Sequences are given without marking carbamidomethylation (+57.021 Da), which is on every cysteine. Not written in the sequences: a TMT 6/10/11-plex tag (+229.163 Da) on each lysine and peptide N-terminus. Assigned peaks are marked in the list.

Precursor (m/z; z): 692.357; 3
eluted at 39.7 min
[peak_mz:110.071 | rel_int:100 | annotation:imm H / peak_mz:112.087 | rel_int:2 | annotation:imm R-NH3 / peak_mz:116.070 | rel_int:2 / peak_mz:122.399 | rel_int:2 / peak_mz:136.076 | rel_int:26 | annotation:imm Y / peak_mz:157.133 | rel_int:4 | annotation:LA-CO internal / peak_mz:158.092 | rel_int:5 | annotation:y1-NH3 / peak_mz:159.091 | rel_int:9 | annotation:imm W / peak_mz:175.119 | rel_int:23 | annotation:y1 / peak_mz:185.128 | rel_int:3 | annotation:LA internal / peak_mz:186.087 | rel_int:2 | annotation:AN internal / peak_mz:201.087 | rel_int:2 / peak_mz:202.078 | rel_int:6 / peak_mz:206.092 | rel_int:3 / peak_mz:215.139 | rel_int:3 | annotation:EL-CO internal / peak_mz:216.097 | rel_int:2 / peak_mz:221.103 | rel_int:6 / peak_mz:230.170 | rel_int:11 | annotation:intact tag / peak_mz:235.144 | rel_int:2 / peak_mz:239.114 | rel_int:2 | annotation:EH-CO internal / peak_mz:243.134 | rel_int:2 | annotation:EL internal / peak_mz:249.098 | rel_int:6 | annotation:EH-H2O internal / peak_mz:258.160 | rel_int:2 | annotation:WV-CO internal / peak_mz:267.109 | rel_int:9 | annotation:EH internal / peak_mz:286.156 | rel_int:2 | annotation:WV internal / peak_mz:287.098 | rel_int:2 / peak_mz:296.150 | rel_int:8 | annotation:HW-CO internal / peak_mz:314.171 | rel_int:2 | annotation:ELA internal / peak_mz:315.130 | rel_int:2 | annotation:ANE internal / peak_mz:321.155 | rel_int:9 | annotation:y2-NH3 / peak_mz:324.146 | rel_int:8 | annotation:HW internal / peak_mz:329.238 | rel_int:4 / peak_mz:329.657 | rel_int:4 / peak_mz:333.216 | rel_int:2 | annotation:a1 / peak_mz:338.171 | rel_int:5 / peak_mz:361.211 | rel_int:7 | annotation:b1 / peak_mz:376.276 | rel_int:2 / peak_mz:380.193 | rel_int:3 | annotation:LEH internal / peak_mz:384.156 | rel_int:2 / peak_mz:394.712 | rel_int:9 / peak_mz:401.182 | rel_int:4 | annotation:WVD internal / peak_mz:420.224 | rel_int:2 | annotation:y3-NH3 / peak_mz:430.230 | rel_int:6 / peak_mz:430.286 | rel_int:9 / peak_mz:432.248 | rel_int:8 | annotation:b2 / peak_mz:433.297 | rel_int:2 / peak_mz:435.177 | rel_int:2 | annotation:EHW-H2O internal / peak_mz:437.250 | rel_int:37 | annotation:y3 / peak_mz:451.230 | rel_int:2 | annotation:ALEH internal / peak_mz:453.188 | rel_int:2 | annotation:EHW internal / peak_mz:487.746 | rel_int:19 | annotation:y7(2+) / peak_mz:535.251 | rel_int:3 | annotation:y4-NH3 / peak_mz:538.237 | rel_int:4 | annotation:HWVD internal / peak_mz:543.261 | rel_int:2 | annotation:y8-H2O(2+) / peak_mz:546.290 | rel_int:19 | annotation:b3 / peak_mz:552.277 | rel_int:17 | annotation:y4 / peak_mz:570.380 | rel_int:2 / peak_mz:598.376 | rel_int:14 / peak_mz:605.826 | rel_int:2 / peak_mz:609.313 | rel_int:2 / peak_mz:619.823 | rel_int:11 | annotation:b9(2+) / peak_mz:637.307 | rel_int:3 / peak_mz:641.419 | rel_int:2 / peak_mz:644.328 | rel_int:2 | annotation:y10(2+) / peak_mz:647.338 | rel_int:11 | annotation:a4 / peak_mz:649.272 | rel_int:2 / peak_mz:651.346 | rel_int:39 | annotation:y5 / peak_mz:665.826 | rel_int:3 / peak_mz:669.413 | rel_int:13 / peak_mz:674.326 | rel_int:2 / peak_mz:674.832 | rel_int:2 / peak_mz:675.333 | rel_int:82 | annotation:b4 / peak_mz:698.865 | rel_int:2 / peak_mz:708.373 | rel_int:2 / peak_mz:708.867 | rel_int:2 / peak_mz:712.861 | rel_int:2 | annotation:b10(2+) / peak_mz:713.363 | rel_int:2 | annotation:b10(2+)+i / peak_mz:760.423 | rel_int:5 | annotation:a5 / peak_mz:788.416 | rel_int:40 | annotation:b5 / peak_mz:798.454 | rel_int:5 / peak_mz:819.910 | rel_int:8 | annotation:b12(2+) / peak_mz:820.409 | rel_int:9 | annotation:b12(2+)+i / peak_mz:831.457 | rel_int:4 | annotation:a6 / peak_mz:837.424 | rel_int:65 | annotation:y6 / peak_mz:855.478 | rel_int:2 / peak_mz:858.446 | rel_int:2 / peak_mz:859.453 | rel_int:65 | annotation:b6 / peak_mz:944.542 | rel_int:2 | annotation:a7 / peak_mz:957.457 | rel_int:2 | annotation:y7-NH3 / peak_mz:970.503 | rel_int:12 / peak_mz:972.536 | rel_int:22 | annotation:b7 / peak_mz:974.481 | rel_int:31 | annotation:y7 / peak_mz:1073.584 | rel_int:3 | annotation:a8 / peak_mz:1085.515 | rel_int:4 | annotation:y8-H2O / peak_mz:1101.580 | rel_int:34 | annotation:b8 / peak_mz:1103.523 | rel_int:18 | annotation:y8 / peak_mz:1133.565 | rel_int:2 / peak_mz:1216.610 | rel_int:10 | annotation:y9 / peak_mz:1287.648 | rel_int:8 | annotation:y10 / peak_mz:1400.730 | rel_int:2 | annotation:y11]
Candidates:
- MANELALEHWVDVYR (firm, 99%)
Theoretical neutral mass: 2074.0509 Da | Bonds covered: 13 of 14 | Stretches of unproven order: V13-Y14

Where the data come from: The sample under study is from Chryseobacterium sp. P567. The enzyme used for digestion was trypsin. MS2 spectra: HCD, acquired on Orbitrap Exploris 480.